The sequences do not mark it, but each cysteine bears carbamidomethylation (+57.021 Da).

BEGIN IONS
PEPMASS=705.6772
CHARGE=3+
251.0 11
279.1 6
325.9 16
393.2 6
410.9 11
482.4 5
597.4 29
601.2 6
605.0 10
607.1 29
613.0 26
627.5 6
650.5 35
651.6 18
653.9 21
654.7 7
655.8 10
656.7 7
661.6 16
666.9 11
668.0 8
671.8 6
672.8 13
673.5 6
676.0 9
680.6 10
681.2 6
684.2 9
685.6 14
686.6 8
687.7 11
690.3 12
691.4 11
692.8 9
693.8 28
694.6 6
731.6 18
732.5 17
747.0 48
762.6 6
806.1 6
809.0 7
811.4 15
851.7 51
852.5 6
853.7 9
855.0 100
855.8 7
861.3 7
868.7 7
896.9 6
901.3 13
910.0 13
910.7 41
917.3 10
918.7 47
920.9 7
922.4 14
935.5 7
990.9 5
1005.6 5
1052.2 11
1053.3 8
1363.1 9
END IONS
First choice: DYQSEADLPIRS[Phospho]PFGIVK
Match confidence: highly likely, 90%
Formula: C92H144N23O32P
Bonds covered: 7 of 17
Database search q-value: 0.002
Peak labels:
- y10(2+), 597.4
- y11(2+), 653.9
- y13(2+), 747.0
- y14(2+), 811.4
- y15(2+), 855.0
- y16(2+), 918.7
- y16(3+), 613.0
- b2, 279.1
- b8, 922.4
- b16(2+), 935.5
- y11-98(2+), 605.0
- y14-98(2+), 762.6
- y15-98(2+), 806.1
- y16-18(2+), 910.0
- a2, 251.0

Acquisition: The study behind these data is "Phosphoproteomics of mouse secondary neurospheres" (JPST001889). Sampled organism(s): Mus musculus. Proteins extracted from secondary neurospheres, digested, phosphopeptides enriched by HAMMOC (hydroxy acid-modified metal oxide chromatography), label-free nanoLC-MS/MS on LTQ Orbitrap, Mascot search, phosphopeptide peak areas clustered. Sample details: material: secondary neurospheres (neural stem cells). The sample was digested using trypsin. Run on LTQ Orbitrap. Low-resolution MS/MS; allow 0.5 m/z on fragment masses.